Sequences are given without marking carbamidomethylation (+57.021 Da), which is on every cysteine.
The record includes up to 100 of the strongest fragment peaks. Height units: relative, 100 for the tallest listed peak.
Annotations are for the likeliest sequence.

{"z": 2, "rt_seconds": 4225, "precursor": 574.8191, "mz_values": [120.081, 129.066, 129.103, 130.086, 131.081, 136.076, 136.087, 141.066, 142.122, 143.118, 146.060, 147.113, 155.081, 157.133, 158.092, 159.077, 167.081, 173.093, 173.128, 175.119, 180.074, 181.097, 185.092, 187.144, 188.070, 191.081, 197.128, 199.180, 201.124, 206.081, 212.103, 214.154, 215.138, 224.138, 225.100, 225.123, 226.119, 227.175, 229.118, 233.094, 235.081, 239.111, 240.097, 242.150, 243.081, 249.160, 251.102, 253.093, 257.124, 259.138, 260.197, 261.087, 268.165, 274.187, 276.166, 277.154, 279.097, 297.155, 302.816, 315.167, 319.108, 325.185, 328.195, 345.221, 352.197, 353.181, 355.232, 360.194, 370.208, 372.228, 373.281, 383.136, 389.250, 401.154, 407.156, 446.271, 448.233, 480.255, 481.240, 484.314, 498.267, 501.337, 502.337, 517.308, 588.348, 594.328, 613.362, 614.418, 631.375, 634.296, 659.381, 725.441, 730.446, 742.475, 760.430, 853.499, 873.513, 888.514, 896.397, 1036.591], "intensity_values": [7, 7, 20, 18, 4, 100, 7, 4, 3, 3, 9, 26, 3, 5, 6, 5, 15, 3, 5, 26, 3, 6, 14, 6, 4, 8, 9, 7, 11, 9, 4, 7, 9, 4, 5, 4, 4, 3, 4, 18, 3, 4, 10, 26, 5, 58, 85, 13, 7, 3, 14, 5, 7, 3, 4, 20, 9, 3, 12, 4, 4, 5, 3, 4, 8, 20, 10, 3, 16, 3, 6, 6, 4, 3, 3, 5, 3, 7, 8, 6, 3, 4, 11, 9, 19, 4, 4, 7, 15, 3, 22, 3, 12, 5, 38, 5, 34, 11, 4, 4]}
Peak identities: 129.103: y1-H2O, 130.086: y1-NH3, 136.076: Imm-Y, 147.113: y1, 251.102: a2, 260.197: y2, 261.087: b2-H2O, 279.097: b2, 355.232: int(LQI), 370.208: int(QQL), 373.281: y3, 407.156: b3, 484.314: y4-NH3, 498.267: int(QQLQ), 501.337: y4, 517.308: y8 2+, 614.418: y5, 742.475: y6, 853.499: y7-NH3
Peptide: DYQQLQIIK (confident)
Elemental formula: C52H85N13O16
Monoisotopic mass: 1147.6237 Da
Mass error: -0.1 ppm
Cleavages seen: 8 of 8
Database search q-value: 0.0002
Protein: Pantothenate synthetase (panC, B4EUD2)
Measured neutral mass: 1147.624 Da
Order not shown by the fragments: none
Another precursor seems to contribute: LYLTAAATAVR/2 at m/z 575.33, with 175.119: y1, 274.187: y2, 277.154: b2, 345.221: y3, 446.271: y4, 588.348: y6, 659.381: y7, 760.430: y8, 873.513: y9

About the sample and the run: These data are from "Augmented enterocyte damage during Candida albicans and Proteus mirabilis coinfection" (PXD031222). The study covers Candida albicans and Proteus mirabilis HI4320. The protease used was trypsin. Acquired on Q Exactive HF.